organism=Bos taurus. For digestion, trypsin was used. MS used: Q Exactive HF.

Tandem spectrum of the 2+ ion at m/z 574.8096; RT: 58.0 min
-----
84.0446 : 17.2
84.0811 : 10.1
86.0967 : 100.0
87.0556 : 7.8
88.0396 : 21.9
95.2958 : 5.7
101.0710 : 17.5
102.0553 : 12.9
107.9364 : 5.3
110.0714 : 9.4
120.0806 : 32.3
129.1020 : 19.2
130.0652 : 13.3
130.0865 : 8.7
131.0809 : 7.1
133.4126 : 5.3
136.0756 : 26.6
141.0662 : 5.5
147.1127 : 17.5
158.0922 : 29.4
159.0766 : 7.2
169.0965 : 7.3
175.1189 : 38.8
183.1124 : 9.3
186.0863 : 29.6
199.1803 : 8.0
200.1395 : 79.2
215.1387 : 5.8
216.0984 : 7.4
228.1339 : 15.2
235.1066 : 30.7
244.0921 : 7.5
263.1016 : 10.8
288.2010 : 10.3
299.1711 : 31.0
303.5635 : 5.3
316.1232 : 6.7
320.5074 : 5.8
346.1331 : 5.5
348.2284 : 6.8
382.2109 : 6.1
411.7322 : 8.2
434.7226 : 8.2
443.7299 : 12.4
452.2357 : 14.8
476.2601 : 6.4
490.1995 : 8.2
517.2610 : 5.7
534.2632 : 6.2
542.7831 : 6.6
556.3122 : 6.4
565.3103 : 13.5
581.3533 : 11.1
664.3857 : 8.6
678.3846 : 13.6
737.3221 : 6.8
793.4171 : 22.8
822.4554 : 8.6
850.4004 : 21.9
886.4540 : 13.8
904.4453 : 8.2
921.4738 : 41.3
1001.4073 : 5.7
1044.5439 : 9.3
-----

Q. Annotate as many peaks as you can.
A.
y1 +R: 175.1189
y2 +I: 288.2010
y4 +YN: 565.3103
y5 +I: 678.3846
y6 +D: 793.4171
y7 +Q: 921.4738
b2 +NI: 228.1339
y1-NH3: 158.0922
y7-NH3: 904.4453
y7-H2O++: 452.2357
a1: 87.0556
a2: 200.1395
int QD-CO: 216.0984
int QD: 244.0921
Imm-Q-NH3: 84.0446
Imm-L/I: 86.0967
Imm-D: 88.0396
Imm-Q: 101.0710
Imm-Y: 136.0756

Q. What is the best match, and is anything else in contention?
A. NIQDIYNIR
Match confidence: high

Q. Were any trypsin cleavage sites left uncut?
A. No missed cleavages.

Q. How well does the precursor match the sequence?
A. Theory gives m/z 574.8066; the error is then +5.3 ppm.

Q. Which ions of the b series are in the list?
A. b2.